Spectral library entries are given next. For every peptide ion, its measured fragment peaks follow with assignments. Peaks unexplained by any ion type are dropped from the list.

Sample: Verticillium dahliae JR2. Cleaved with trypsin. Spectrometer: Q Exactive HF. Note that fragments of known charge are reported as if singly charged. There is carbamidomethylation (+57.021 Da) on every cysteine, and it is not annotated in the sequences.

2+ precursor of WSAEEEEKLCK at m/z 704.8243
102.0551 2 imm. E
129.1025 21 y1-H2O
130.0865 8 y1-NH3
131.0813 5 SA-CO internal
133.0429 3 imm. C(cam)
147.1130 12 y1
159.0767 7 SA internal
159.0916 100 imm. W
173.0923 5 AE-CO internal
201.0865 7 AE internal
241.0816 5 EE-H2O internal
246.1240 9 a2
256.1086 16 b2-H2O
259.0929 11 EE internal
274.1190 17 b2
307.1436 31 y2
327.1451 18 b3-H2O
345.1575 2 b3
370.1259 2 EEE-H2O internal
388.1349 2 EEE internal
420.2275 13 y3
548.3220 12 y4
568.2708 3 y9 2+
611.7918 1 y10 2+
659.3530 2 y5-H2O
677.3639 10 y5
806.4011 12 y6
917.4381 3 y7-H2O
935.4539 13 y7
1046.4904 2 y8-H2O
1064.4974 9 y8
1135.5304 24 y9
1222.5608 21 y10
How sure: 0.99

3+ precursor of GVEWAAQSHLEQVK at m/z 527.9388
110.0718 3 imm. H
115.0867 3 AA-CO internal
129.1025 100 a2
130.0864 10 y1-NH3
143.0816 2 AA internal
147.1129 16 y1
157.0970 27 b2
159.0916 15 imm. W
225.0978 2 SH internal
229.1186 2 VE internal
230.1302 3 WA-CO internal
246.1817 3 y2
258.1245 2 WA internal
286.1404 3 b3
288.1343 7 EW-CO internal
298.1188 10 EW-H2O internal
316.1288 2 EW internal
356.2266 2 y3-H2O
369.1570 7 EWA-H2O internal
374.2369 2 y3
387.1671 2 EWA internal
476.2479 2 y8-NH3 2+
503.2771 2 y4
555.7963 2 y10 2+
616.3655 3 y5
753.4272 6 y6
840.4492 9 y7
951.4855 2 y8-NH3
968.5097 2 y8
1039.5529 3 y9
How sure: 0.99